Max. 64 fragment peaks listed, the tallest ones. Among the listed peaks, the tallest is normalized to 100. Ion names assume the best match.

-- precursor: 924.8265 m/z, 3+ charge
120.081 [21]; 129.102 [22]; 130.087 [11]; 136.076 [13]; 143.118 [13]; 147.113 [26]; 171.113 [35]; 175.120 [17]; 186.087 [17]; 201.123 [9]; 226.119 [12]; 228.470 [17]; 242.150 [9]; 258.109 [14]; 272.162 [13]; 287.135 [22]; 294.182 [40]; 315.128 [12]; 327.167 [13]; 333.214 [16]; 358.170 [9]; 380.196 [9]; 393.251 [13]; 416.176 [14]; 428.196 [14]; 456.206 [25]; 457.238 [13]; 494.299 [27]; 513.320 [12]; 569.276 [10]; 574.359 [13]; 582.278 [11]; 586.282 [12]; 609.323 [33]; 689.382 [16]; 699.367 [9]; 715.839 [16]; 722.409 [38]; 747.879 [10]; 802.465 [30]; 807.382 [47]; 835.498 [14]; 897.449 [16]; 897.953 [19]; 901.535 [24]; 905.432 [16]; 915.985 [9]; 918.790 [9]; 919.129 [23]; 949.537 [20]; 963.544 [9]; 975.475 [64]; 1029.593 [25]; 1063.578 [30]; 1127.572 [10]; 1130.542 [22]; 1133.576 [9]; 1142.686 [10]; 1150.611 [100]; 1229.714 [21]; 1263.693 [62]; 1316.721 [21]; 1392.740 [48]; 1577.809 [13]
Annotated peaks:
m/z 975.475: b11
m/z 807.382: b9
m/z 802.465: y7
m/z 147.113: y1
m/z 456.206: PTQE internal
m/z 1029.593: y9
m/z 901.535: y8
m/z 129.102: y1-H2O
m/z 1229.714: y11
m/z 333.214: y3
m/z 689.382: y6
m/z 428.196: b5
m/z 574.359: y5
m/z 327.167: PTQ internal
m/z 226.119: PAG internal
m/z 130.087: y1-NH3
m/z 582.278: b7
m/z 1142.686: y10
m/z 380.196: PGPQ internal
Candidate sequences:
1. VPAGCPGPQPAPTQELSLQVLDLQSVK (confident, 99%)
Mods: none; Molecular formula: C122H202N32O39S; Calculated mass: 2771.4528 Da; Mass error: +1.8 ppm; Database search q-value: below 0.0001; Species: Homo sapiens; Stretches of unproven order: V1-C5, P6-G7, P8-Q9, P10-A11, P12-L16, L23-Q24, S25-V26

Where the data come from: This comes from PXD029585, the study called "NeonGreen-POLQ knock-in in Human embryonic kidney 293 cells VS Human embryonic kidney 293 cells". The sample was taken from Homo sapiens. Sample details: strain: HEK-293T; material: nuclear extract; extract: mNeonGreen-Trap immunoprecipitation. The peptides come from proteins digested with trypsin. Data were collected with HCD fragmentation on Orbitrap Exploris 480.